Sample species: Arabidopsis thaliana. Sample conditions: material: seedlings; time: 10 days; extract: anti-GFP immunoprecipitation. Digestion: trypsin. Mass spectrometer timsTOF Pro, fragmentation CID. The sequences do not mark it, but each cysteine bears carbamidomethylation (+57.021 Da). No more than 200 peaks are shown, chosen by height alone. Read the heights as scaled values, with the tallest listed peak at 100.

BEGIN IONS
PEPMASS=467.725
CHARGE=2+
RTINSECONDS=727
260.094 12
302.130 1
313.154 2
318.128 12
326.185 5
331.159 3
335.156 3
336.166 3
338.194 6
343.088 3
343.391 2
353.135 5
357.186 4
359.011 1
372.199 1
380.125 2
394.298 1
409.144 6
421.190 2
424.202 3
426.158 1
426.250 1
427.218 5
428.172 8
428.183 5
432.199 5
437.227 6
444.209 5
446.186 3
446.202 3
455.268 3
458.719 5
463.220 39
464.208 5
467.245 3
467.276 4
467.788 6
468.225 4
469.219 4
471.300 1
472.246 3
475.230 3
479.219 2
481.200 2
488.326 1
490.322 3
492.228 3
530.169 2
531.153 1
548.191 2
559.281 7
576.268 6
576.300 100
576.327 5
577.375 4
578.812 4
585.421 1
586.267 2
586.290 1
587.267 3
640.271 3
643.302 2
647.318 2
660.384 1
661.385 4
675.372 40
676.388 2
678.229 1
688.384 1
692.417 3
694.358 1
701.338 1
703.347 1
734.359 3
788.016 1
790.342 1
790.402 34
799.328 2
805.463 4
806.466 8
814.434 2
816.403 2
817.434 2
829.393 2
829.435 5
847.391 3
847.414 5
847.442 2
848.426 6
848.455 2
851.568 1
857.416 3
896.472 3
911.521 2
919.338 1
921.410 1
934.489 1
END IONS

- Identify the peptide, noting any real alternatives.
  SGDVIQCR [99%]

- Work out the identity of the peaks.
  260.094 = b3, 318.128 = y2-NH3, 335.156 = y2, 338.194 = y5 2+, 424.202 = y7 2+, 446.186 = y3-NH3, 458.719 = precursor-H2O 2+, 463.220 = y3, 472.246 = b5, 559.281 = y4-NH3, 576.300 = y4, 675.372 = y5, 790.402 = y6, 829.393 = y7-H2O, 847.414 = y7

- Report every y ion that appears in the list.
  y2, y3, y4, y5, y6 and y7.

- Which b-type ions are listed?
  b3 and b5.